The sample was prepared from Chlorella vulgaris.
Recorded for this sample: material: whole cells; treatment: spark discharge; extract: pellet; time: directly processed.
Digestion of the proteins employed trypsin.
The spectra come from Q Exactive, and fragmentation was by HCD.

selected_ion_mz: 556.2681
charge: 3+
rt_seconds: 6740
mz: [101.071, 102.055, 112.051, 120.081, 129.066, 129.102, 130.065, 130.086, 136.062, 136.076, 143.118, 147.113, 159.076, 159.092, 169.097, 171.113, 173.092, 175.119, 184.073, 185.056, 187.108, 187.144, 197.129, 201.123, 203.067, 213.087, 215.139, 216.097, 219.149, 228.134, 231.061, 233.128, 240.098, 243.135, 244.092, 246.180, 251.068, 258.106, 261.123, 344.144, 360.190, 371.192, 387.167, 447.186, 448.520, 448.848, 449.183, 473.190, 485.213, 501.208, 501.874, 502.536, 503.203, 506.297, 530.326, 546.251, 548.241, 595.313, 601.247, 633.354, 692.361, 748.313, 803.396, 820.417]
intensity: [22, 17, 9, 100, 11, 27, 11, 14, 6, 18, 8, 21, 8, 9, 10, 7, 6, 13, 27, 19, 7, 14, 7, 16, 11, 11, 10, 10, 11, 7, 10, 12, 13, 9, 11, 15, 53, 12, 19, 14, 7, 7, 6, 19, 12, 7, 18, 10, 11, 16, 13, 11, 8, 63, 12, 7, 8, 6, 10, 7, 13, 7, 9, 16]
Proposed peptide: DDIEQFVQADPYVK
Conf.: secure
Matched intensity: 46%; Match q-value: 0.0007; Measured neutral mass: 1665.782 Da
Peak identities: 101.071 Imm-Q, 102.055 Imm-E, 120.081 Imm-F, 129.102 y_1-H2O, 130.086 y_1-NH3, 136.076 Imm-Y, 147.113 y_1, 203.067 a_2, 231.061 b_2, 246.180 y_2, 344.144 b_3, 360.190 internal PYV, 371.192 internal IEQ, 447.186 internal ADPY, 473.190 b_4, 506.297 y_4, 601.247 b_5, 692.361 y_6, 748.313 b_6, 803.396 y_7-NH3, 820.417 y_7